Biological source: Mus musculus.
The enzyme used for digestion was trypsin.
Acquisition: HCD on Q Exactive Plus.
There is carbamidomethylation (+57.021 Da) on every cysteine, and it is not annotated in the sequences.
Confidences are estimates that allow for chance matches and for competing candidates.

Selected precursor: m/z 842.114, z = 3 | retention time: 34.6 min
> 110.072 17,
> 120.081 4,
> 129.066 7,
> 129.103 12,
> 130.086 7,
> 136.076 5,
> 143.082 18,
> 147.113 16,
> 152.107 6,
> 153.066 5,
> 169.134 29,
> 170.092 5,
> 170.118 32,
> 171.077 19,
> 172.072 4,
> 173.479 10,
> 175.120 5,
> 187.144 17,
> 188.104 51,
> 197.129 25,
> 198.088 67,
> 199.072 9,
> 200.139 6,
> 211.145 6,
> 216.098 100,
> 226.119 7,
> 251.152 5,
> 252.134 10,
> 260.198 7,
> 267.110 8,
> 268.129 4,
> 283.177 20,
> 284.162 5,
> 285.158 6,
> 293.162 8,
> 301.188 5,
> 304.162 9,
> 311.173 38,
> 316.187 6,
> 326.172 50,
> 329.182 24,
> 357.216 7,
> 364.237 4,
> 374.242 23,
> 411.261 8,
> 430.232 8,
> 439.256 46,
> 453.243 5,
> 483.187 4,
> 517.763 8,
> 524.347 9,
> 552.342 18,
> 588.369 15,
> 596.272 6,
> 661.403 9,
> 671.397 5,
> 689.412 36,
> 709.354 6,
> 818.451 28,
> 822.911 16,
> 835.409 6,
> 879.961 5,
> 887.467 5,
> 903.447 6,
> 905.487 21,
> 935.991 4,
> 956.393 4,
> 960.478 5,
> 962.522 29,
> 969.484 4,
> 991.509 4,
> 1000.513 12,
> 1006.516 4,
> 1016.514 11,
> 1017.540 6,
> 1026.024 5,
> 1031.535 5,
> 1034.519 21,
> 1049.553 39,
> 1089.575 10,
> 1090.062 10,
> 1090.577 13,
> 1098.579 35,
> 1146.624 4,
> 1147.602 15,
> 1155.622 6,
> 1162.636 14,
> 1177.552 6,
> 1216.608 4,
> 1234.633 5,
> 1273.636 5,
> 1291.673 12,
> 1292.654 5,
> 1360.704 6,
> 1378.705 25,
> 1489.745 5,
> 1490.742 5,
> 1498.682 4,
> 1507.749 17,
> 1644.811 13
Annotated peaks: [(147.11, "y1"), (260.20, "y2"), (374.24, "y3"), (588.37, "y4"), (689.41, "y5"), (818.45, "y6"), (905.49, "y7"), (453.24, "y7++"), (962.52, "y8"), (1049.55, "y9"), (1162.64, "y10"), (1291.67, "y11"), (1378.71, "y12"), (1507.75, "y13"), (1644.81, "y14"), (822.91, "y14++"), (935.99, "y16++"), (1000.51, "y17++"), (1098.58, "y19++"), (216.10, "b2"), (329.18, "b3"), (1146.62, "b10"), (129.10, "y1-H2O"), (130.09, "y1-NH3"), (357.22, "y3-NH3"), (671.40, "y5-H2O"), (887.47, "y7-H2O"), (1031.54, "y9-H2O"), (1360.70, "y12-H2O"), (1489.75, "y13-H2O"), (1490.74, "y13-NH3"), (991.51, "y17-H2O++"), (1089.58, "y19-H2O++"), (1090.06, "y19-NH3++"), (198.09, "b2-H2O"), (199.07, "b2-NH3"), (311.17, "b3-H2O"), (1216.61, "b11-NH3"), (960.48, "b18-NH3++"), (188.10, "a2"), (301.19, "a3"), (169.13, "internal PV-CO"), (197.13, "internal PV"), (211.15, "internal LP"), (251.15, "internal LH"), (267.11, "internal HE"), (316.19, "internal TK[hydroxyisobutyryl]"), (326.17, "internal PVE"), (364.24, "internal LLH"), (411.26, "internal TLPV"), (430.23, "internal TK[hydroxyisobutyryl]N"), (439.26, "internal LPVE"), (483.19, "internal HESE"), (552.34, "internal PVELL"), (110.07, "imm. H")]
Peptide call: NTLPVELLHESELSGSETK[hydroxyisobutyryl]NIK
Reliability: fairly high
Formula: C109H182N28O40
Share of listed intensity explained: 72%
Backbone bonds with an ion: 18 of 21
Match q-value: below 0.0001
Protein: Reticulon-3 (Rtn3, Q9ES97)
Residues: 634-655
Order not fixed by the main ion series: N1-T2, P4-V5